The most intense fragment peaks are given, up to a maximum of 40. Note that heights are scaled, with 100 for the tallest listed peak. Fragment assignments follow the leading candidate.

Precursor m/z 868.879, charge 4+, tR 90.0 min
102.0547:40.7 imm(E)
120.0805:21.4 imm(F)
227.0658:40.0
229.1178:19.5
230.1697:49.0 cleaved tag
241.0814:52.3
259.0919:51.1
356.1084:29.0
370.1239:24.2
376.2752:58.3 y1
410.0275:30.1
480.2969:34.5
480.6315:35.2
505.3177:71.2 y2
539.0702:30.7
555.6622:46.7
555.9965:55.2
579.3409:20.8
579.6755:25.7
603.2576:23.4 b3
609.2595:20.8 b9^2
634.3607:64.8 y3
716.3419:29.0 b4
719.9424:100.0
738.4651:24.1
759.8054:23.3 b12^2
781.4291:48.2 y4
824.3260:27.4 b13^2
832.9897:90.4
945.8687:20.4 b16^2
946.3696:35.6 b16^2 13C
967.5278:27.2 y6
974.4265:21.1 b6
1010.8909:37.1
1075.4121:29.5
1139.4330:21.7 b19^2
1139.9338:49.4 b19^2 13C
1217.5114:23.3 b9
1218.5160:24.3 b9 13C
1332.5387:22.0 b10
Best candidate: (tmt)-SC(mmts)HLEEGGEN(deam)GEEGGEEEEVEVSFEEK(tmt)
Est. probability: 98%
Formula: C137[13C]8H220N32[15N]2O60S2
Calculated mass: 3471.4860 Da
Backbone bonds with an ion: 14 of 26
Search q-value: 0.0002
Protein: Ryanodine receptor 1 (Ryr1, E9PZQ0)
Location: 3733-3759
Neutral mass: 3471.487 Da
Stretches of unproven order: S1-H3, G7-E9, G11-E12, G14-E16, V20-E21, V22-S23

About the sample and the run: The sample was taken from Mus musculus. Recorded for this sample: strain: C57BL/6J; material: quadriceps muscle; extract: TiO2 phosphopeptide enrichment (acetyl-lysine flow-through); sex: female; mixed groups: young, aged, aged + Corylin, pooled reference. Enzymatic digestion was performed using trypsin. Note that the instrument was Orbitrap Fusion Lumos.